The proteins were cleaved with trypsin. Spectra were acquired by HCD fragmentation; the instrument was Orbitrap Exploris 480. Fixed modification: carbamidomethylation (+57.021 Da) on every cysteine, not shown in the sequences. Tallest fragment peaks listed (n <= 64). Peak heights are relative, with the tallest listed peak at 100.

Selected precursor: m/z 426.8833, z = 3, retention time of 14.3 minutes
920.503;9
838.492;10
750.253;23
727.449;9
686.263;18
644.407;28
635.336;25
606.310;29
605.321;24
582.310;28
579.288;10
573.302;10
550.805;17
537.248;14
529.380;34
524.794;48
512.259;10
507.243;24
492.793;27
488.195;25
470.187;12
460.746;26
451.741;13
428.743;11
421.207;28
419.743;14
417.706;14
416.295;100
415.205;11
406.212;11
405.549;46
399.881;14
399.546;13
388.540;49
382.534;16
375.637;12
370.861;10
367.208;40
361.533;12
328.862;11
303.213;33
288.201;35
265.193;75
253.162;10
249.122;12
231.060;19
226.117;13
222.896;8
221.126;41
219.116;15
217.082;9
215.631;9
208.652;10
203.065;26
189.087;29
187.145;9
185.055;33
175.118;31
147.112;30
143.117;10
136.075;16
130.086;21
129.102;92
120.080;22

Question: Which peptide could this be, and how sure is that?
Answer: DDKEM[Oxidation]DLIRK (confidence 0.99)

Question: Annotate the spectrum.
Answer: 129.102 is y1-H2O, 130.086 is y1-NH3, 147.112 is y1, 203.065 is a2, 208.652 is y3++, 231.060 is b2, 265.193 is y4++, 303.213 is y2, 375.637 is b6++, 388.540 is y9+++, 405.549 is prec-CH4SO+++, 416.295 is y3, 421.207 is prec-NH3+++, 451.741 is y7-H2O++, 460.746 is y7++, 470.187 is b4-H2O, 488.195 is b4, 492.793 is y8-CH4SO++, 524.794 is y8++, 529.380 is y4, 573.302 is y9-H2O++, 582.310 is y9++, 644.407 is y5, 686.263 is b6-CH4SO, 750.253 is b6